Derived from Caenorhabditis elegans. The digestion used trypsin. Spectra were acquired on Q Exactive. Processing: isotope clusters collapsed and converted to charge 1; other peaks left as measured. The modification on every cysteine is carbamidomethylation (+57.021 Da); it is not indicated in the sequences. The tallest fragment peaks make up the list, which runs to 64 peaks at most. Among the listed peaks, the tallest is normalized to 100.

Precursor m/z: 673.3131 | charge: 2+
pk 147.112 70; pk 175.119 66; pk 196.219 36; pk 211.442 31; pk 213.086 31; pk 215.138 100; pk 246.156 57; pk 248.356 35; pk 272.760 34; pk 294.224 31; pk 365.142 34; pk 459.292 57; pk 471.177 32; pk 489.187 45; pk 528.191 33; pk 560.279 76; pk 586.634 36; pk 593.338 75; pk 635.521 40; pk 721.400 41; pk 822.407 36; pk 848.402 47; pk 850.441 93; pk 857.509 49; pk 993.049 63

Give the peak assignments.
175.119 y1; 246.156 y2; 593.338 y5; 721.400 y6; 850.441 y7; 365.142 b3

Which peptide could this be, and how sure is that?
YSNMEQSLFAR (prob. 0.99)

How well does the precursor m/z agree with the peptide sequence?
Referenced to the computed m/z of 673.3139, the error is -1.2 ppm.

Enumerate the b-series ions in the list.
b3.

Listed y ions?
y1, y2, y5, y6 and y7.

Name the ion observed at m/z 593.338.
m/z 593.338: y5, the last 5 residues (SLFAR), charge 1+.